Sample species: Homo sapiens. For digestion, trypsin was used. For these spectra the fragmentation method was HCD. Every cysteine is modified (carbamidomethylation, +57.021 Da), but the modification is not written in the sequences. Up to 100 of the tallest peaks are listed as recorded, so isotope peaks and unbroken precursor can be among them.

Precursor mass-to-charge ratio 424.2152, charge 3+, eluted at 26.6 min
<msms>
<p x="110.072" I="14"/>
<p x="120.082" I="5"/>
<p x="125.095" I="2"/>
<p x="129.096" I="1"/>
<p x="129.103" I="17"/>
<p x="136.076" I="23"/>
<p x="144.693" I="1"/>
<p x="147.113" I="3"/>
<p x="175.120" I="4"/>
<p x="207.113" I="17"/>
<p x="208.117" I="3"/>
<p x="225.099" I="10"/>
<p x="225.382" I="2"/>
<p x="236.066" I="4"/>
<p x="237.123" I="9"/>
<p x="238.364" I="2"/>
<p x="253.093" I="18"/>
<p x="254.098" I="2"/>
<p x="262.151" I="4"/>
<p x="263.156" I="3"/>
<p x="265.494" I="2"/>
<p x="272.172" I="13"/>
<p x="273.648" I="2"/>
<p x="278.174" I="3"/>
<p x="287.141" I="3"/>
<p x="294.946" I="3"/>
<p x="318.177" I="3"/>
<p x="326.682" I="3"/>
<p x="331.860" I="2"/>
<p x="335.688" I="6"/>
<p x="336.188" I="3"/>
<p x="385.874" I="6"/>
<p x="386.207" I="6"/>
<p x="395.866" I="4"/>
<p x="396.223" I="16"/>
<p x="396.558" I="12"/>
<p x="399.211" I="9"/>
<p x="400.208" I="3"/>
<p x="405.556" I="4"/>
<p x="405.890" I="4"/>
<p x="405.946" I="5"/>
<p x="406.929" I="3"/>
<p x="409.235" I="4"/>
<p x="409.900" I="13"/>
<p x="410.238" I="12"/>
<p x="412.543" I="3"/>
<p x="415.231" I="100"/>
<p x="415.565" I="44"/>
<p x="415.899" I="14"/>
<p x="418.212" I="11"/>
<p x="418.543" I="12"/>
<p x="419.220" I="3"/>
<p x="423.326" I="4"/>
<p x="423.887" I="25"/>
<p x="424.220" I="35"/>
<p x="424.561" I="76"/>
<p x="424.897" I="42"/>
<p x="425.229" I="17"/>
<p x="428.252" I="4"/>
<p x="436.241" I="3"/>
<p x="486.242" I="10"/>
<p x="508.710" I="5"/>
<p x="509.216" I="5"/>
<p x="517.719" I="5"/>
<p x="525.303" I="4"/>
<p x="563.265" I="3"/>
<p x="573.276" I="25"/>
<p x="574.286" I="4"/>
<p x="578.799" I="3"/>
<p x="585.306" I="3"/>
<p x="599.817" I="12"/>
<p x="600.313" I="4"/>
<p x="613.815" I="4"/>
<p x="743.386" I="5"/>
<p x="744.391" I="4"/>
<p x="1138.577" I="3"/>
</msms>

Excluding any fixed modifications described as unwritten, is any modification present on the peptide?
No, nothing to report.

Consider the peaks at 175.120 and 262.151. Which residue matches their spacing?
A gap of 87.031 fits serine (S), residue mass 87.032.

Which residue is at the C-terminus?
The residue is arginine (R).

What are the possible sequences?
- DHFKGISSHSR | 99%

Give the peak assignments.
imm. H at 110.072, imm. F at 120.082, y1 at 175.120, a2 at 225.099, b2 at 253.093, b2 isotope at 254.098, y2 at 262.151, y5 2+ at 287.141, y10 3+ at 385.874, y10 3+ isotope at 386.207, y3 at 399.211, precursor-H2O 3+ at 418.212, precursor-NH3 3+ at 418.543, y8 2+ at 436.241, y4 at 486.242, y5 at 573.276, y7 at 743.386, y7 isotope at 744.391, y10-NH3 at 1138.577